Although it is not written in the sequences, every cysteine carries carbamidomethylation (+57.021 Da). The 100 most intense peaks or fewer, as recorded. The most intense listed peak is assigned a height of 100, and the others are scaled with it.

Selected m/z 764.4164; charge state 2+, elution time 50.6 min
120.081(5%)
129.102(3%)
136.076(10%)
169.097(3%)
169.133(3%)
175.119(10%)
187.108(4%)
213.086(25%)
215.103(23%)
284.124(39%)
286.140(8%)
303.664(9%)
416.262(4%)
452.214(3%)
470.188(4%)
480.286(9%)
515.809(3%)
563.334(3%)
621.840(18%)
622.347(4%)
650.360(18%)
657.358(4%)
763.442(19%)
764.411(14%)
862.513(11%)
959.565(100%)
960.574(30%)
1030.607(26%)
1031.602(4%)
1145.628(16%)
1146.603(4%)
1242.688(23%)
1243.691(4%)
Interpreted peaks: Imm-F (120.081); internal-AP (169.097); y1 (175.119); a2 (187.108); internal-PD (213.086); b2 (215.103); internal-DAP (284.124); b3 (286.140); y3 (416.262); y8^2 (480.286); y9^2 (515.809); y4 (563.334); y11^2 (621.840); y11^2 isotope (622.347); y5 (650.360); y12^2 (657.358); parent^2 (764.411); y7 (862.513); y8 (959.565); y8 isotope (960.574); y9 (1030.607); y9 isotope (1031.602); y10 (1145.628); y11 (1242.688); y11 isotope (1243.691)
Proposed peptide: VDAPDAPVLSFLQR
Match probability: 0.99
Mods: none | Elemental formula: C69H110N18O21 | Monoisotopic mass: 1526.8093 Da

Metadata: The specimen is from Burkholderia sp. H5.7(2011). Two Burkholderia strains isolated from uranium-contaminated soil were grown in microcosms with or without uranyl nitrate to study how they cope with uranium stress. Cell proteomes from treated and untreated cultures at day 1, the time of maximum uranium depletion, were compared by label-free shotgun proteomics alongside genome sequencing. Sample conditions: strain: SRS-46; genome: SAMN08567954; material: cells; treatment: uranyl nitrate; dose: 1000 µM uranium; time: 1 day; medium: 4 M medium with 0.04% yeast extract. Cleaved with trypsin. MS instrument: Q Exactive.